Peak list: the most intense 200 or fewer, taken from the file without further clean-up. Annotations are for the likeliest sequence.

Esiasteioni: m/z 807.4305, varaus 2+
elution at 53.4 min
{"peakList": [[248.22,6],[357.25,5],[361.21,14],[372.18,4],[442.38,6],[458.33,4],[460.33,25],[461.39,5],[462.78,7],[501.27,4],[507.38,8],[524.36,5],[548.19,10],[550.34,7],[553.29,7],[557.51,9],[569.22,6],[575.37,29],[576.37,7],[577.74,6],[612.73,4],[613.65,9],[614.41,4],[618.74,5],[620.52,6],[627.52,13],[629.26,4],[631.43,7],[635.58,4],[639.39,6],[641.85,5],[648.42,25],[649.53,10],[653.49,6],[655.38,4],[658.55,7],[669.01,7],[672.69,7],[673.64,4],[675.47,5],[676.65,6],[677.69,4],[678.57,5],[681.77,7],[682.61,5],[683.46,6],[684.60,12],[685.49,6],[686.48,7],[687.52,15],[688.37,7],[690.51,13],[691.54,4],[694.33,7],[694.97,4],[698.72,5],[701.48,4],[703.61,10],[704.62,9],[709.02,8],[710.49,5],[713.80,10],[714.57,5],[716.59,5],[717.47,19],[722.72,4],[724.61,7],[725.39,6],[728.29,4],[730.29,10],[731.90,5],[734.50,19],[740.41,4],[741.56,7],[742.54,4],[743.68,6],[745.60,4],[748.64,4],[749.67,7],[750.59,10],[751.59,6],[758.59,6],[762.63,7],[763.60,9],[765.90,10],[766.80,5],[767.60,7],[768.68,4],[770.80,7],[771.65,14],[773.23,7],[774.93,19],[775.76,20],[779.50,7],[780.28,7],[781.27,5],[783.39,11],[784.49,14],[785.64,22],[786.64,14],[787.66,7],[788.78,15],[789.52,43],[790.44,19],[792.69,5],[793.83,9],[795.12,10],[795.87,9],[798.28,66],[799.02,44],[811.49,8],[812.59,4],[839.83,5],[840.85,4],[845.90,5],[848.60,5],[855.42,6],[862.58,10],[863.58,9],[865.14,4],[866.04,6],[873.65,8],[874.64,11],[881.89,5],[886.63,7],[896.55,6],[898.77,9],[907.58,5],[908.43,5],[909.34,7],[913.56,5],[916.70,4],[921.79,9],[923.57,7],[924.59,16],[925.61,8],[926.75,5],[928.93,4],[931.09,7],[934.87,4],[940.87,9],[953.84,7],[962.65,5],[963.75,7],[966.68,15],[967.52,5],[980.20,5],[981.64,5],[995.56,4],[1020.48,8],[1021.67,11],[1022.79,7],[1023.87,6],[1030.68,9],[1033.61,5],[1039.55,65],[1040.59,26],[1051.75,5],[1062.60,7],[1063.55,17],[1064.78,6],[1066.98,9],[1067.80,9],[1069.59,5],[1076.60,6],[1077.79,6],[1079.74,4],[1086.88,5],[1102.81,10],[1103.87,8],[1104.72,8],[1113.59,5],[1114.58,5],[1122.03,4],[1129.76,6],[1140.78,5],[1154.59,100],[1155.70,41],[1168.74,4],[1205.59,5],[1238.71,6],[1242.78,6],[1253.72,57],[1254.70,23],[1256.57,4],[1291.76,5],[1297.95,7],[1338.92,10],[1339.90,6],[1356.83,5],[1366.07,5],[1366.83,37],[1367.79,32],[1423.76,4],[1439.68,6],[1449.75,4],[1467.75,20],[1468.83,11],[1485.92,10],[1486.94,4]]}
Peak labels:
248.22	y(2) +TK
361.21	y(3) +L
460.33	y(4) +V
575.37	y(5) +D
690.51	y(6) +D
966.68	y(8) +YL
1079.74	y(9) +I
1242.78	y(10) +Y
1356.83	y(12) +GG
372.18	b(4)
648.42	b(6) +YI
811.49	b(7) +Y
924.59	b(8) +L
1039.55	b(9) +D
1154.59	b(10) +D
1253.72	b(11) +V
627.52	b(11)²⁺
1366.83	b(12) +L
1467.75	b(13) +T
442.38	y(4)-H2O
1062.60	y(9)-NH3
631.43	b(6)-NH3
1449.75	b(13)-H2O
507.38	a(5)
798.28	p-H2O²⁺
461.39	y(4) iso1
576.37	y(5) iso1
649.53	b(6) iso1
691.54	y(6) iso1
812.59	b(7) iso1
925.61	b(8) iso1
967.52	y(8) iso1
1040.59	b(9) iso1
1155.70	b(10) iso1
1254.70	b(11) iso1
1367.79	b(12) iso1
1468.83	b(13) iso1
Leading candidate: RTGGYIYLDDVLTK (prob. 99%)
Modified residues: none
Formula: C73H116N18O23
Calculated monoisotopic mass: 1612.8461 Da
Error: +0.2 ppm
Intensity explained: 37%
Bond coverage: 11 of 13
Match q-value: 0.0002
Measured neutral mass: 1612.846 Da
Order not fixed by the main ion series: R1-T2

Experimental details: Sample conditions: run type: fraction series; organism: Methanosaeta and Candidatus Velamenicoccus archaeovorus (enrichment culture); material: cells; medium: methanogenic medium with limonene as carbon source; extract: 10 000 S pellet (10kS cells); fraction: gel slice 01. Protease used: trypsin. Spectra from LTQ Orbitrap Velos, fragmentation method CID. Low-resolution MS/MS; allow 0.5 m/z on fragment masses.